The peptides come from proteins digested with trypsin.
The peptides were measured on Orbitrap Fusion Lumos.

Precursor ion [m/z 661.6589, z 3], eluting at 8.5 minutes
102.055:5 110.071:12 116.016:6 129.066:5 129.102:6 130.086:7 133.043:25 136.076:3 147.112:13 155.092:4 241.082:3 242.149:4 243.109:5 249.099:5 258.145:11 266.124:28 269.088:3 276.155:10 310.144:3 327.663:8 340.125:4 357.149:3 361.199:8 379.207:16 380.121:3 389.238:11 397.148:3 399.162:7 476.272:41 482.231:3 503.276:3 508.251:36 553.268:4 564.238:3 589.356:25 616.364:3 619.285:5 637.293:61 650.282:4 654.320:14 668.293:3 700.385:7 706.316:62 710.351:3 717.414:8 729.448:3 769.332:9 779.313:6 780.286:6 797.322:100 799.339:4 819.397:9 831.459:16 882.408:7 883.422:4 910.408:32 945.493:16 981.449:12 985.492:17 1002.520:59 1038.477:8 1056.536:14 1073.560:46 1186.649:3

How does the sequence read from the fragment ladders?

Precursor m/z 661.6589 at 3+ works out to 1981.955 Da neutral mass.

y ions: C-terminus first, starting mass water plus a proton (19.018):
y1 147.112: +128.094 = K
y2 276.155: +129.043 = E
y3 389.238: +113.083 = L/I
y4 476.272: +87.034 = S
y5 589.356: +113.084 = L/I
y6 717.414: +128.058 = Q
y7 831.459: +114.045 = N
y8 945.493: +114.034 = N
y9 1002.520: +57.027 = G
y10 1073.560: +71.040 = A
y11 1186.649: +113.089 = L/I
The whole peptide (MH+) lies 796.31 above the last y ion, matching unidentified residues

b-ion ladder, read starting at the N-terminus, from a single proton (1.007):
b2 266.124: +265.117 = possibly H + Q
b3 379.207: +113.083 = L/I
b4 508.251: +129.044 = E
b5 637.293: +129.042 = E
b6 797.322: +160.029 = C(+57.02)
b7 910.408: +113.086 = L/I
b8 981.449: +71.041 = A
b9 1038.477: +57.028 = G

What the steps support is {265.117}LEEC(+57.02)LAGNNQLSLEK; they leave the rest open. Each L may be isoleucine.

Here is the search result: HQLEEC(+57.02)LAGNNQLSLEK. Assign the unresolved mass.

- HQ: calculated 265.117, observed 265.117
Calculated mass 1981.953 Da; observed 1981.955 Da.

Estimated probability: 0.99
Fragment ions:
147.112 → y1
276.155 → y2
389.238 → y3
476.272 → y4
589.356 → y5
717.414 → y6
831.459 → y7
945.493 → y8
1002.520 → y9
1073.560 → y10
1186.649 → y11
266.124 → b2
379.207 → b3
508.251 → b4
637.293 → b5
797.322 → b6
399.162 → b6(2+)
910.408 → b7
981.449 → b8
1038.477 → b9
129.102 → y1-H2O
130.086 → y1-NH3
258.145 → y2-H2O
700.385 → y6-NH3
985.492 → y9-NH3
1056.536 → y10-NH3
249.099 → b2-NH3
361.199 → b3-H2O
619.285 → b5-H2O
310.144 → b5-H2O(2+)
779.313 → b6-H2O
769.332 → a6
882.408 → a7
129.066 → int(AG)
242.149 → int(QL)
243.109 → int(NQ)
357.149 → int(NNQ)
102.055 → imm E
110.071 → imm H
133.043 → imm C(cam)